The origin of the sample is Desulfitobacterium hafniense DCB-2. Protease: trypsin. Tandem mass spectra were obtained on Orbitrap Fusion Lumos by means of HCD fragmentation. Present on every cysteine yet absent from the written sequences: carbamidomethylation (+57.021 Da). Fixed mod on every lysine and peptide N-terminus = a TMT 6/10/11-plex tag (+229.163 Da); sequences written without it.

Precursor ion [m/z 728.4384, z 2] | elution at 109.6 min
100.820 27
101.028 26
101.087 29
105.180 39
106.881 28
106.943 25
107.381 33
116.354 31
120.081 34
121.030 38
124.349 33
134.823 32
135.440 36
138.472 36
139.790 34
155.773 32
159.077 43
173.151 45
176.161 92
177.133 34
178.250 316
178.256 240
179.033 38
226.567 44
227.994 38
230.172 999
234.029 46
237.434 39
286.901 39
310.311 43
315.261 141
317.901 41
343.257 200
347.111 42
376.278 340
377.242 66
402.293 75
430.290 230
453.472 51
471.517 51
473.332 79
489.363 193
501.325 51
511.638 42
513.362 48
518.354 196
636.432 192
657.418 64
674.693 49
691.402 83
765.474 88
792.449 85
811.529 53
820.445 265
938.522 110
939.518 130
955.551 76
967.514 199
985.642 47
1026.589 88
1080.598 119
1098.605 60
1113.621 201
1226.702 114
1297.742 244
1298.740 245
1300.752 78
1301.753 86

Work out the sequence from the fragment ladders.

Given a precursor m/z of 728.4384 and a charge of 2+, the neutral mass equals 1454.862 Da.

The y series goes from the C-terminus, and its starting value is water plus a proton (19.018):
y1 376.278: +357.260 = K(+229.16)
y2 489.363: +113.085 = L/I
y3 636.432: +147.069 = F
y4 765.474: +129.042 = E
y5 955.551: +190.077 = W(+3.99)
y6 1026.589: +71.038 = A
y7 1113.621: +87.032 = S
Subtracting the last y ion from MH+: 342.25 = L/I with the terminal +229.16

b series, reading in from the N-terminus, initial value a proton (1.007):
b1 343.257: +342.250 = L/I with the terminal +229.16
b2 430.290: +87.033 = S
b3 501.325: +71.035 = A
b4 691.402: +190.077 = W(+3.99)
b5 820.445: +129.043 = E
b6 967.514: +147.069 = F
b7 1080.598: +113.084 = L/I
From the last b ion to the whole peptide (MH+, less water): 357.26 = K(+229.16)

We match the spectrum to LSAW(kyn)EFLK, calculated mass 1454.854 Da. The steps do not tell L from I, so the letters chosen there are not shown by the ladders.

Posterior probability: 90%
Interpreted peaks: immonium F = 120.081, tag ion = 230.172, a1 = 315.261, b1 = 343.257, y1 = 376.278, a2 = 402.293, b2 = 430.290, a3 = 473.332, y2 = 489.363, b3 = 501.325, y3 = 636.432, b4 = 691.402, y4 = 765.474, a5 = 792.449, b5 = 820.445, y5-NH3 = 938.522, a6 = 939.518, y5 = 955.551, b6 = 967.514, y6 = 1026.589, b7 = 1080.598, y7 = 1113.621